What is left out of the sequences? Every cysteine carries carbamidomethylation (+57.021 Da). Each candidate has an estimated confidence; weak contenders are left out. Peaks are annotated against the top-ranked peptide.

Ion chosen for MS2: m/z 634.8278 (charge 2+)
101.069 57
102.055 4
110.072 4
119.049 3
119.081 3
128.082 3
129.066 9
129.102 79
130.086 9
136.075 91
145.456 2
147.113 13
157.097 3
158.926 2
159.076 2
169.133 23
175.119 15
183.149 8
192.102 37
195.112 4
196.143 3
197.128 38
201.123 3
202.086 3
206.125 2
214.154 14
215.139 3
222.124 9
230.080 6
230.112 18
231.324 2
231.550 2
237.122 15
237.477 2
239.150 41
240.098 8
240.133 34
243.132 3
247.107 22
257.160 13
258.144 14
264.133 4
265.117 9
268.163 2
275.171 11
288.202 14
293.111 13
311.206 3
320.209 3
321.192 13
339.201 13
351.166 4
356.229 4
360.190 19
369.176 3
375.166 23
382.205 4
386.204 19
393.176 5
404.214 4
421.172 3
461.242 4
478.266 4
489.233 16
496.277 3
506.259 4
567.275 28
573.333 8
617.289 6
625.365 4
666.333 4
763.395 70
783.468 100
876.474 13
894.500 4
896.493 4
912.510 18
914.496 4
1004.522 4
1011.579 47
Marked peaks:
m/z 136.08: imm(Y)
m/z 129.10: y1-H2O
m/z 763.40: y6
m/z 101.07: imm(Q)
m/z 567.28: y4
m/z 375.17: b3-H2O
m/z 247.11: b2-H2O
m/z 360.19: internal-PVY
m/z 386.20: y3-H2O
m/z 489.23: b4-NH3
m/z 237.12: a2
m/z 258.14: y2-NH3
m/z 339.20: internal-QLP
m/z 257.16: y2-H2O
m/z 147.11: y1
m/z 876.47: y7
m/z 275.17: y2
m/z 265.12: b2
m/z 130.09: y1-NH3
m/z 617.29: internal-PVYEQ
m/z 393.18: b3
m/z 404.21: y3
m/z 102.06: imm(E)
m/z 382.21: y6++
m/z 1004.52: y8
m/z 666.33: y5
m/z 478.27: a4
m/z 506.26: b4
m/z 421.17: internal-YEQ
Candidate sequences: {"YTQLPVYEQK": "99%"}
Molecular formula: C59H89N13O18 | Theoretical neutral mass: 1267.6449 Da | Intensity explained: 50% | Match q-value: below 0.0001 | From protein: RNA helicase (HMPREF9195_00390, A0AA87NS08) | Location: 3-12 | Residues the ladder does not order: Y1-T2

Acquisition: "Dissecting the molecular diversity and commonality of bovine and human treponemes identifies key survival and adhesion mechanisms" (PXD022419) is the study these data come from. Sample details: material: cell pellet. Proteins were cut into peptides with trypsin. Analysis was carried out on Q Exactive.